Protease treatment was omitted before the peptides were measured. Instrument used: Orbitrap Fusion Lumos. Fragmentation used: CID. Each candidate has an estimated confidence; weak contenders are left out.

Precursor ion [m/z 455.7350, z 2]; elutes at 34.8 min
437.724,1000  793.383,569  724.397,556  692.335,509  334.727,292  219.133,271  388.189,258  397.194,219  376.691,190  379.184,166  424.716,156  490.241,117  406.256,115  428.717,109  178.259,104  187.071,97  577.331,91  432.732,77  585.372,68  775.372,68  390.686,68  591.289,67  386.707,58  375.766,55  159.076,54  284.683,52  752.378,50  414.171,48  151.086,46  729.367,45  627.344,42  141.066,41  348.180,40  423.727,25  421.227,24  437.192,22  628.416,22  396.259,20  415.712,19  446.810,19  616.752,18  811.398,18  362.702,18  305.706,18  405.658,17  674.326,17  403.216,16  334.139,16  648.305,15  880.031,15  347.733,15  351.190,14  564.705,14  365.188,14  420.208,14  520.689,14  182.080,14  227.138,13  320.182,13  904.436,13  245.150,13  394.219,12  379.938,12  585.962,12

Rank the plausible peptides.
GEFRTTTV - confident, 99%

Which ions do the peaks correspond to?
a2: 159.076
b2: 187.071
y2: 219.133
y3: 320.182
b3: 334.139
y6++: 362.702
b7-H2O++: 388.189
b7++: 397.194
y4-H2O: 403.216
y4: 421.227
b4: 490.241
y5: 577.331
b5: 591.289
b6-H2O: 674.326
b6: 692.335
y6: 724.397
b7-H2O: 775.372
b7: 793.383